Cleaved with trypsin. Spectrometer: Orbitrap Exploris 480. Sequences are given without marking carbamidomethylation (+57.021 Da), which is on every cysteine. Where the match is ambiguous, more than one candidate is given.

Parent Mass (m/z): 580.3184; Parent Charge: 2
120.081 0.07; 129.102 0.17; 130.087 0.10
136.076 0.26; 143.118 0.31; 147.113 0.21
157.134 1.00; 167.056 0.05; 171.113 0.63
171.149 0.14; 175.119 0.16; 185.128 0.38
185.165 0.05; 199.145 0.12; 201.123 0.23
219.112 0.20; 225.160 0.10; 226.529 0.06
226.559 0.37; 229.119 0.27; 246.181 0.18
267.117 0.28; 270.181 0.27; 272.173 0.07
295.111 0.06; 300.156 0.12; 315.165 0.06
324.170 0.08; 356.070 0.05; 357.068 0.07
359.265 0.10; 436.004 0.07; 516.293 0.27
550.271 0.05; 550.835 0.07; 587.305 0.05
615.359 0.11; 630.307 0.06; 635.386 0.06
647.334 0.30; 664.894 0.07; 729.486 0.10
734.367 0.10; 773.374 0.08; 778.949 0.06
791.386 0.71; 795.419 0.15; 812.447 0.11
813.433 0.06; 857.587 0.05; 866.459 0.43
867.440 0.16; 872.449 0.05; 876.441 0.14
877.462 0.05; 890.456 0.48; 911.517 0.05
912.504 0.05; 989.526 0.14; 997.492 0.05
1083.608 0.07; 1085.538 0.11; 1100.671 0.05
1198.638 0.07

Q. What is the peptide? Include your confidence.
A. AVVVGSPPMFR
Certainty: 99%

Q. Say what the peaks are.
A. 791.386 -> y7, 171.113 -> b2, 890.456 -> y8, 143.118 -> a2, 647.334 -> y5, 270.181 -> b3, 175.119 -> y1, 989.526 -> y9, 734.367 -> y6, 324.170 -> y5++, 773.374 -> y7-H2O, 120.081 -> immonium F, 630.307 -> y5-NH3, 872.449 -> y8-H2O
Probable second peptide in the scan: AIDLVENEKGTVIIVK/3 at m/z 581.01, with 147.113 -> y1, 185.128 -> b2, 246.181 -> y2, 300.156 -> b3, 359.265 -> y3, 729.486 -> y7, 857.587 -> y8, 1100.671 -> y10